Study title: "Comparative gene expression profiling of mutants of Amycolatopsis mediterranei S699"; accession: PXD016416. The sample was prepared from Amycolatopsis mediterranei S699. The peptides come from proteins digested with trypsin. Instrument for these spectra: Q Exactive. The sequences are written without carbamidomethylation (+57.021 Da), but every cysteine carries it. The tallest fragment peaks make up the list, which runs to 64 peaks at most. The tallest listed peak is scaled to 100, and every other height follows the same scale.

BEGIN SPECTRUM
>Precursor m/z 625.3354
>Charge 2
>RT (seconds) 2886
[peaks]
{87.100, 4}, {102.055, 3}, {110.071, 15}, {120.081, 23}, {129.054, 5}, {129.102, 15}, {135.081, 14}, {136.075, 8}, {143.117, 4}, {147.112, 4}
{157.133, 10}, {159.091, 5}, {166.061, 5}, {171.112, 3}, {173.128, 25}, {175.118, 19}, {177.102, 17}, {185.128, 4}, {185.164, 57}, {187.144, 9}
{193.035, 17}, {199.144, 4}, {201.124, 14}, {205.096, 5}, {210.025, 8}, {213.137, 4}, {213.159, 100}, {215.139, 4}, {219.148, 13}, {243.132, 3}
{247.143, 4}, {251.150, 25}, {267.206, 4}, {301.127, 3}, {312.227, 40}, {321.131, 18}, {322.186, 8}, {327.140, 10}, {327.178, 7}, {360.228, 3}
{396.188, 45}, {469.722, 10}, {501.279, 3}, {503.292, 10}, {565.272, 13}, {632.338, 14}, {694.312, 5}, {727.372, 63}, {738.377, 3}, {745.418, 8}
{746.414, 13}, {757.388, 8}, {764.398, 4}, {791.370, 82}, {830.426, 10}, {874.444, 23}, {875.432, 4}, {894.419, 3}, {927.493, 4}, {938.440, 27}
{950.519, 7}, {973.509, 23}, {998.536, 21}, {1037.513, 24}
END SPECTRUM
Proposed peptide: IVVFPEATM(+15.99)AR (confident)
Mods: oxidation on M9
Molecular formula: C56H92N14O16S
Precursor error: +2.1 ppm
Backbone bonds with an ion: 6 of 10
Source protein: Nitrilase/cyanide hydratase and apolipoprotein N-acyltransferase (RAM_11460, A0A9R0NUB7)
Residues: 36-46
Measured neutral mass: 1248.656 Da
Peaks accounted for: y1 +R (175.118) | y5 (565.272) | y6 +E (694.312) | y7 +P (791.370) | y7^2+ (396.188) | y8 +F (938.440) | y8^2+ (469.722) | y9 +V (1037.513) | b2 +IV (213.159) | b3 +V (312.227) | y5-64 (501.279) | y7-64 (727.372) | y8-64 (874.444) | y9-64 (973.509) | a2 (185.164) | internal VV (199.144) | internal VF-28 (219.148) | internal VF (247.143) | immonium E (102.055) | immonium F (120.081)